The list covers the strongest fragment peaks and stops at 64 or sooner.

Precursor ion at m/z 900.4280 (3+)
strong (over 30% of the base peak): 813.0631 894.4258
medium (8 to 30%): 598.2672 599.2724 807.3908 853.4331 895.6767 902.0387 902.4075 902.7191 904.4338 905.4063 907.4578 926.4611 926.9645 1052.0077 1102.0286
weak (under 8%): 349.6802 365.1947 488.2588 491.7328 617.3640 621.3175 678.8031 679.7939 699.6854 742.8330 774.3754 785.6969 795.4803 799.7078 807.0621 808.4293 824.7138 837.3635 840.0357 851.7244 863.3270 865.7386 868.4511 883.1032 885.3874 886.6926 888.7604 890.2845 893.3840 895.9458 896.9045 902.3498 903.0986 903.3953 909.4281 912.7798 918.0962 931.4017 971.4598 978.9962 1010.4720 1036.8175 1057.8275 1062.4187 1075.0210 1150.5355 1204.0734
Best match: FDPHTSYFAPEEKDRFDVNISGK
Certainty: 60%
Other contenders: other 40%
Observed mass: 2698.262 Da
Annotated peaks: 598.2672 b5, 617.3640 y6, 813.0631 y21³⁺, 894.4258 p-H2O³⁺, 902.4075 b15-NH3²⁺, 926.4611 y16²⁺, 926.9645 y16²⁺ 13C, 1102.0286 y19²⁺

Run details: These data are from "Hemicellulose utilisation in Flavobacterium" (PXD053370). organism=Flavobacterium sp. F52. Experimental condition: strain: DSM2064 (UW101); material: whole cells; medium: minimal A medium with xyloglucan. Digestion protease: trypsin. Recorded on Orbitrap Fusion.